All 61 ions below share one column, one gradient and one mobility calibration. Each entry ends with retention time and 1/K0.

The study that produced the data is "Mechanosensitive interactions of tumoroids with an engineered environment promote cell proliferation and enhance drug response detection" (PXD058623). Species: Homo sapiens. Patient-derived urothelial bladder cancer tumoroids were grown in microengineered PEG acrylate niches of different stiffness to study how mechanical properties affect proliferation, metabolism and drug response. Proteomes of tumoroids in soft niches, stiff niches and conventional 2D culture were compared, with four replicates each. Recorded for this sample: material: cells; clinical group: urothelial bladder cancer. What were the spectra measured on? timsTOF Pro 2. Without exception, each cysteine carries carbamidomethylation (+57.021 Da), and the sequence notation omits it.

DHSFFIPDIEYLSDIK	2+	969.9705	41.9	1.132
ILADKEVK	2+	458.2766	8.1	0.810
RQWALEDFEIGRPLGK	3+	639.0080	32.9	0.885
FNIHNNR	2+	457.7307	8.0	0.792
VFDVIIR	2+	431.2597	30.6	0.762
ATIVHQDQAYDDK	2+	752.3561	9.1	0.990
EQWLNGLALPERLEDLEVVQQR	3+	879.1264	41.0	1.067
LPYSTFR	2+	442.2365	20.6	0.782
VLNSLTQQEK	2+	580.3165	13.6	0.866
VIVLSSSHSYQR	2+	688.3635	14.5	0.989
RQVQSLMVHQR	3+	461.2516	9.5	0.760
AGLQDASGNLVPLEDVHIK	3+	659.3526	32.6	0.900
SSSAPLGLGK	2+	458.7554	15.0	0.769
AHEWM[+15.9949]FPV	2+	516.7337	33.4	0.801
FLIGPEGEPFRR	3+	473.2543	29.1	0.779
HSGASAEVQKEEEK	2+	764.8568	5.4	1.033
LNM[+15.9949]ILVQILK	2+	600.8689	37.7	0.907
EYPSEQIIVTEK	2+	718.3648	23.4	0.968
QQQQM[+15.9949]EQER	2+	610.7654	4.3	0.867
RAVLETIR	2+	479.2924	13.3	0.812
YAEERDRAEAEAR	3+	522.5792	6.3	0.783
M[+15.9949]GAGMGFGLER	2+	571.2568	24.0	0.867
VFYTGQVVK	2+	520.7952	20.0	0.832
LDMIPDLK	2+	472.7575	32.0	0.779
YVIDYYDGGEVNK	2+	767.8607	25.0	0.991
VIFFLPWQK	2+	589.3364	41.9	0.854
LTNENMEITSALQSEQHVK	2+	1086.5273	25.8	1.233
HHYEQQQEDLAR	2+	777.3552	7.1	0.990
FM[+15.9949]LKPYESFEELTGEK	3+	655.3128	34.0	0.892
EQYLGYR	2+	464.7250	15.5	0.789
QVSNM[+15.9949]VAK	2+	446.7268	5.6	0.780
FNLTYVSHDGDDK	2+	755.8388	20.8	1.021
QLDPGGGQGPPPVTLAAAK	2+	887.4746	25.4	1.075
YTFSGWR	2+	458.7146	25.5	0.758
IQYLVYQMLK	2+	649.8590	36.4	0.937
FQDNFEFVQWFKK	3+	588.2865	38.1	0.827
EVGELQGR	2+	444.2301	9.6	0.760
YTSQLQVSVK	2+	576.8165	18.0	0.857
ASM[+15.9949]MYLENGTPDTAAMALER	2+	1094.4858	31.2	1.189
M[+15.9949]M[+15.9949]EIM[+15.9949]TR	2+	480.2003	7.0	0.797
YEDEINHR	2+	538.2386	7.3	0.823
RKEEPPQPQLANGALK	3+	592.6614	13.6	0.790
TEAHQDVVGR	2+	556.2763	6.3	0.838
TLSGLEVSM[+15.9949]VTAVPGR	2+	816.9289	29.5	1.022
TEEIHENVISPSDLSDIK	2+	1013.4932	28.6	1.173
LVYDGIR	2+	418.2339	18.8	0.762
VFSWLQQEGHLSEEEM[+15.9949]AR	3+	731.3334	30.4	0.948
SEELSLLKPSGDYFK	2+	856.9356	31.4	1.094
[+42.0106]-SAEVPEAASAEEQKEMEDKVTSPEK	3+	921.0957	24.2	1.058
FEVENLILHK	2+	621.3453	32.0	0.921
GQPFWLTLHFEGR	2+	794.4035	37.6	1.059
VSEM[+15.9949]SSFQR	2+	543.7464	9.2	0.823
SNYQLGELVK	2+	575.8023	25.9	0.867
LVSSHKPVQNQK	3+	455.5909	5.0	0.755
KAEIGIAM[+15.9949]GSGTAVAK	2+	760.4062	13.3	0.991
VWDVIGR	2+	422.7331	26.3	0.776
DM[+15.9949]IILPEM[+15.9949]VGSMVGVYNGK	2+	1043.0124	37.5	1.154
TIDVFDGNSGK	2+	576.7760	21.6	0.859
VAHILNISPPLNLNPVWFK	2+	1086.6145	41.5	1.210
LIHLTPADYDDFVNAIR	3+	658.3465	37.7	0.903
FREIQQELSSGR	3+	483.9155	16.6	0.769